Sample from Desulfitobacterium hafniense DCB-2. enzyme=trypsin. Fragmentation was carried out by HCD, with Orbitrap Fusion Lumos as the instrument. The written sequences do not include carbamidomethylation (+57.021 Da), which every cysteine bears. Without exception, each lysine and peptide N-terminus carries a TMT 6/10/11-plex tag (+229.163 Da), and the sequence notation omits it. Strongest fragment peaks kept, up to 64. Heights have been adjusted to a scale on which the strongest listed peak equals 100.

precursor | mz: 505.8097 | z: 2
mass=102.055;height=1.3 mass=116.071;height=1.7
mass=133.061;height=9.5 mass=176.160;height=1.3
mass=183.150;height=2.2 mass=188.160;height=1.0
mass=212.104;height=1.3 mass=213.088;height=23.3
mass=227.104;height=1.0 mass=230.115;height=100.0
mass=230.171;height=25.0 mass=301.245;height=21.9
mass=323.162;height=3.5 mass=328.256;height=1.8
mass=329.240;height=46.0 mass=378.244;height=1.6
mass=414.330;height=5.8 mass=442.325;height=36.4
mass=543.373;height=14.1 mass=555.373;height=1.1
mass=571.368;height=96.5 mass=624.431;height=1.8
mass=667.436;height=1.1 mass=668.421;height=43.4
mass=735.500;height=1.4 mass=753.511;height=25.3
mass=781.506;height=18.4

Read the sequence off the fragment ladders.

The neutral mass calculated from the precursor m/z 505.8097 and charge 2+ is 1009.605 Da.

b series, N-terminal residue first, counted from a proton (1.007):
b1 329.240: +328.233 = V with the terminal +229.16
b2 442.325: +113.085 = L/I
b3 571.368: +129.043 = E
b4 668.421: +97.053 = P
b5 781.506: +113.085 = L/I
From the last b ion up to MH+ less water: 211.10 = a gap that could be N + P

So far the sequence reads VLEPL[gap 211.10], with masses in place of the unread parts. I and L are not distinguished.

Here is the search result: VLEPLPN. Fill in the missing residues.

211.10: PN, 211.096 by calculation
Whole peptide: calculated 1009.601 Da, measured 1009.605.

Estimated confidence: 0.99
Peak annotations:
  230.12 y2
  571.37 b3
  329.24 b1
  668.42 b4
  442.33 b2
  753.51 a5
  230.17 cleaved tag
  213.09 y2-NH3
  301.25 a1
  781.51 b5
  543.37 a3
  133.06 y1
  414.33 a2
  212.10 y2-H2O
  102.06 immonium E
  227.10 internal EP